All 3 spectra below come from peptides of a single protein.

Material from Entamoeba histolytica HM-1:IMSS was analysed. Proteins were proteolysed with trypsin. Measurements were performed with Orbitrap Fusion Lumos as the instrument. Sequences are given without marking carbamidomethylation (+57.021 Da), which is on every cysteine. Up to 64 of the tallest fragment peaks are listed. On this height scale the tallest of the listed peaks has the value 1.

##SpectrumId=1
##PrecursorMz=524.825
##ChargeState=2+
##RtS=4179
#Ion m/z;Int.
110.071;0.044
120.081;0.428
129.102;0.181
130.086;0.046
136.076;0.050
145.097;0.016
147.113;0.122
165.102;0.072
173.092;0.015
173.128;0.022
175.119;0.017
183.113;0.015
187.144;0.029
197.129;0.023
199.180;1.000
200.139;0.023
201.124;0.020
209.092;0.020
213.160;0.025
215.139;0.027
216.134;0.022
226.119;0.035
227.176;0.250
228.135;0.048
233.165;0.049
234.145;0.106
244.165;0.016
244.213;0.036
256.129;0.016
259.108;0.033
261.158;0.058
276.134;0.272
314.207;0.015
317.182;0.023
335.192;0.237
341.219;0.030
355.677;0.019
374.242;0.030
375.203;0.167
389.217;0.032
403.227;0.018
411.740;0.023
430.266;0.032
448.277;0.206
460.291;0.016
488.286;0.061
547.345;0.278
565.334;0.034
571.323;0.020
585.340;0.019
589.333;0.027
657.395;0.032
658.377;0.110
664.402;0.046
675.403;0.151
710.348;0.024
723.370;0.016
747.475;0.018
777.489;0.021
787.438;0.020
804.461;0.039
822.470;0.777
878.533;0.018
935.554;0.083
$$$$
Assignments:
- F immonium, 120.081
- y1-18, 129.102
- y1-17, 130.086
- y1, 147.113
- int(LT-28), 187.144
- int(LT-18), 197.129
- a2, 199.180
- int(QV-28), 200.139
- int(VL), 213.160
- int(LT), 215.139
- y2-18, 216.134
- b2, 227.176
- int(QV), 228.135
- int(IF-28), 233.165
- y2, 234.145
- int(IF), 261.158
- int(FQ), 276.134
- int(VLT), 314.207
- y3-18, 317.182
- y3, 335.192
- int(QVL), 341.219
- b3, 374.242
- int(FQV), 375.203
- int(IFQ), 389.217
- y7-17^2, 403.227
- y7^2, 411.740
- y4-18, 430.266
- y4, 448.277
- int(IFQV), 488.286
- y5, 547.345
- y6-18, 657.395
- y6-17, 658.377
- y6, 675.403
- y7-18, 804.461
- y7, 822.470
- y8, 935.554
Interpretation: LIFQVLTSK, 99%
Another precursor seems to contribute: ATTLVGTLFK/2 at m/z 525.81, with b2 173.092, y5 565.334, y6 664.402, y7 777.489, y8 878.533

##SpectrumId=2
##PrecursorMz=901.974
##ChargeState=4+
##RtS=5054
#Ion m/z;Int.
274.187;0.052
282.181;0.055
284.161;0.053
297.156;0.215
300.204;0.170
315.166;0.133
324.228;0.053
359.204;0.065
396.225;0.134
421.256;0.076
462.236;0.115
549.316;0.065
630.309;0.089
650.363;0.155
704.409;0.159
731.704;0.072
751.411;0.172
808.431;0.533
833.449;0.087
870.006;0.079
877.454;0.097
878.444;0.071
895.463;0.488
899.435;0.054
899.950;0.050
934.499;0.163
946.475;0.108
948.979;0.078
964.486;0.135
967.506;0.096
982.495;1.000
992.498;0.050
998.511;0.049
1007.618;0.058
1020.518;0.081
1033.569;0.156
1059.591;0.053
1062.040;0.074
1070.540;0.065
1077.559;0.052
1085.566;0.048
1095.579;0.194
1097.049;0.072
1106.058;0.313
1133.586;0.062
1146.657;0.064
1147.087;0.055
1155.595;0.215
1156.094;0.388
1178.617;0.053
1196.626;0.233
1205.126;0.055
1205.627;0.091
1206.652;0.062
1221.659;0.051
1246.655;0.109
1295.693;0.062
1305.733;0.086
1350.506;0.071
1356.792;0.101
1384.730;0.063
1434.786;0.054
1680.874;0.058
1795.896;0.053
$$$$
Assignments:
- y2, 274.187
- int(SVP), 284.161
- b3-18, 297.156
- b3, 315.166
- b4-18, 396.225
- y3, 421.256
- y4, 549.316
- y5, 650.363
- y6, 751.411
- y7, 808.431
- y8-18, 877.454
- y8-17, 878.444
- y8, 895.463
- y9-18, 964.486
- y9, 982.495
- b10, 1059.591
- b19^2, 1070.540
- y10-18, 1077.559
- y10, 1095.579
- b20-18^2, 1097.049
- b20^2, 1106.058
- b21-17^2, 1147.087
- b21^2, 1155.595
- b21^2+i, 1156.094
- y11-18, 1178.617
- y11, 1196.626
- b22^2, 1205.126
- b22^2+i, 1205.627
- b11, 1206.652
- b23-18^2, 1246.655
- y12, 1295.693
- b12, 1305.733
- b13, 1434.786
- b15, 1680.874
- b16, 1795.896
Interpretation: VQSVPLHIGQFVEM[Oxidation]VDKDTAVVTLSSGTTQFVR, 99%

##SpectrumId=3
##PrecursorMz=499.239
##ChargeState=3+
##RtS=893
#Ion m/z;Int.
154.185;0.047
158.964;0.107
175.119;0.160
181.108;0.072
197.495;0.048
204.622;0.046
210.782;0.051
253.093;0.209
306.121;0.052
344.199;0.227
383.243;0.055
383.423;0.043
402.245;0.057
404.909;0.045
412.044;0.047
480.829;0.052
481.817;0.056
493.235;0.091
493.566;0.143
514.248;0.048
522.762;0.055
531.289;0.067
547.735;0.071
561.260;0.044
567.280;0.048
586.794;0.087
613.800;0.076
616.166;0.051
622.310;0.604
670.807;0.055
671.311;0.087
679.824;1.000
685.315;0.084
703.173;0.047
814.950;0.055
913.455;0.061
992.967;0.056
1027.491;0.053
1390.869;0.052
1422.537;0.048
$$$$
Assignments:
- y1, 175.119
- b2, 253.093
- b3-18, 306.121
- y5^2, 344.199
- y3, 402.245
- precursor-18^3, 493.235
- precursor-17^3, 493.566
- y9-17^2, 514.248
- y9^2, 522.762
- y4, 531.289
- b10^2, 547.735
- y10^2, 586.794
- y11-17^2, 613.800
- y11^2, 622.310
- y12-17^2, 671.311
- y12^2, 679.824
- y8-17, 913.455
- y9-17, 1027.491
Interpretation: HDAQNGADREVQR, 99%

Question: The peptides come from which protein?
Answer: 26s proteasome subunit P45 family protein, putative (EHI_177320, C4LY36).

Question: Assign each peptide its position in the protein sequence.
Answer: VQSVPLHIGQFVEMVDKDTAVVTLSSGTTQFVR (53-85), HDAQNGADREVQR (246-258), LIFQVLTSK (314-322).

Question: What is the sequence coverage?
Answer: Covered residues: 55/389 (14%).